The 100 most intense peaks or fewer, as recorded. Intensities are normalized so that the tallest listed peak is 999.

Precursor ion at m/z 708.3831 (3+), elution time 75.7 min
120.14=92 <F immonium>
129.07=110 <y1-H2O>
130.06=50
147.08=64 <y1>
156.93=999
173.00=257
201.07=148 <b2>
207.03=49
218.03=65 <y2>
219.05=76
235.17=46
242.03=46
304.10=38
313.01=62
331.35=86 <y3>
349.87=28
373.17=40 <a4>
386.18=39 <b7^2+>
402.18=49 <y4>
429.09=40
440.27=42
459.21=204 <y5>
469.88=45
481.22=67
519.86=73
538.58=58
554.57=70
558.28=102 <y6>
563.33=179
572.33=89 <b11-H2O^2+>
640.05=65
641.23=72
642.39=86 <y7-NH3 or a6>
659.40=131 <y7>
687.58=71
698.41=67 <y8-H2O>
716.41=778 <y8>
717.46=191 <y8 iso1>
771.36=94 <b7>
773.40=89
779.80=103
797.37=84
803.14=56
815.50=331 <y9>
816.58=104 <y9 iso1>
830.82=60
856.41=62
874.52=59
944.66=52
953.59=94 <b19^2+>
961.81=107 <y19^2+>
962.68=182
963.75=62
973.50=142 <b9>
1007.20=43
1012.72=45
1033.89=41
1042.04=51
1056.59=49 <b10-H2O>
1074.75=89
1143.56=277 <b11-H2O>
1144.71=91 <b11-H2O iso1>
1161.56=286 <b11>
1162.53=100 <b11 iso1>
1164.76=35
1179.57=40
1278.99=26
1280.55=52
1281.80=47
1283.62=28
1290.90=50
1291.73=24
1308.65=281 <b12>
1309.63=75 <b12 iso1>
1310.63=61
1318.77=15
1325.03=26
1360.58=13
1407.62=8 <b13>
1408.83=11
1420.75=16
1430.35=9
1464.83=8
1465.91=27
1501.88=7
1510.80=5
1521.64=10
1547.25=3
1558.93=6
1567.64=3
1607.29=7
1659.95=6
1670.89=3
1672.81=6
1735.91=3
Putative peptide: SLAERLTSDTSFVGTVGALAK (prob. 0.99)
Modifications: none | Molecular formula: C92H155N25O32 | Error: +0.2 ppm | Protein match: Testis-specific Y-encoded-like protein 5 (Tspyl5, Q69ZB3) | Position in protein: 105-125 | Taxon: Mus musculus | Measured neutral mass: 2122.127 Da

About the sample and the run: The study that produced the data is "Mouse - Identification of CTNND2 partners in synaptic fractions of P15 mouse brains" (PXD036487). Sample from Mus musculus. The study seeks binding partners of the synaptic protein CTNND2 (delta-catenin) in developing synapses. Synaptic membrane fractions from postnatal day 15 mouse brains were immunoprecipitated with an anti-CTNND2 antibody or control rabbit IgG, and the bound proteins were identified by LC-MS/MS. Enzyme: trypsin. Instrument used: Orbitrap Fusion. Fragmentation used: HCD. Fragment m/z values are accurate only to about 0.5.